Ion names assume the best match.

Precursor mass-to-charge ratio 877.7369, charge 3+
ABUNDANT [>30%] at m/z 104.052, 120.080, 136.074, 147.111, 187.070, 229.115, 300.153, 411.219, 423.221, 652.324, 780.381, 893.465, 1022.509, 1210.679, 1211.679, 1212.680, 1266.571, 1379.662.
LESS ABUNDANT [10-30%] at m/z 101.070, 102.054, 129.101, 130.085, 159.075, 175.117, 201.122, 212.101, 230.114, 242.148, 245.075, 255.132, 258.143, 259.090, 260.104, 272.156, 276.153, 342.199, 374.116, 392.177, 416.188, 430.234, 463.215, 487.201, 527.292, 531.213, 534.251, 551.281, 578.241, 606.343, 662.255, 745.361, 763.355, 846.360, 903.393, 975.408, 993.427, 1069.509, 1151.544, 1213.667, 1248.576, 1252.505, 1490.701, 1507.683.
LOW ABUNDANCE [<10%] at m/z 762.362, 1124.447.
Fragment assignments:
y1 +K 147.111
y2 +E 276.153
y3 +F 423.221
y4 +Q 551.281
y5 +T 652.324
y6 +Q 780.381
y7 +L 893.465
y8 +E 1022.509
y9 +E 1151.544
y10 +D 1266.571
y11 +L 1379.662
b2 +DA 187.070
b3 +L 300.153
b4 +Y 463.215
b5 +D 578.241
b8 +GPN 846.360
b9 +F 993.427
y1-H2O 129.101
y1-NH3 130.085
y2-H2O 258.143
y4-NH3 534.251
y6-NH3 763.355
y12-NH3 1490.701
y12-H2O++ 745.361
b9-H2O 975.408
a2 159.075
a3 272.156
int(LD-CO) 201.122
int(PN) 212.101
int(LD) 229.115
int(QL) 242.148
int(DE) 245.075
int(EE) 259.090
int(MQ) 260.104
int(DEE) 374.116
int(LYD) 392.177
int(GPNF) 416.188
int(LDEE) 487.201
immonium Q 101.070
immonium E 102.054
immonium M 104.052
immonium F 120.080
immonium Y 136.074
Ranked matches:
1. DALYDGPNFMQLDEELQTQFEK - 0.99
Formula: C116H171N27O41S
Monoisotopic mass: 2630.1846 Da
Precursor mass error: +1.6 ppm
Share of listed intensity explained: 74%
From protein: Mitochondrial glycoprotein (AXG93_3040s1180, A0A176VZR4)
Taxon: Marchantia polymorpha
Neutral mass: 2630.189 Da

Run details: The sample was sourced from Marchantia polymorpha. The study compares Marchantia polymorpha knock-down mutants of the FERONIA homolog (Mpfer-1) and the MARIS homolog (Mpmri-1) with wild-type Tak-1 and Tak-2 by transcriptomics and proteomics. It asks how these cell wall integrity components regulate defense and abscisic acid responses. The sample: run type: fraction series; material: thallus with rhizoids; pooled conditions: Tak-1, Tak-2, Mpfer-1, Mpmri-1; extract: strong cation exchange fractionation; fraction: SCX fraction 7. The protein sample was treated with trypsin for digestion. Instrument = Q Exactive Plus; fragmentation = HCD.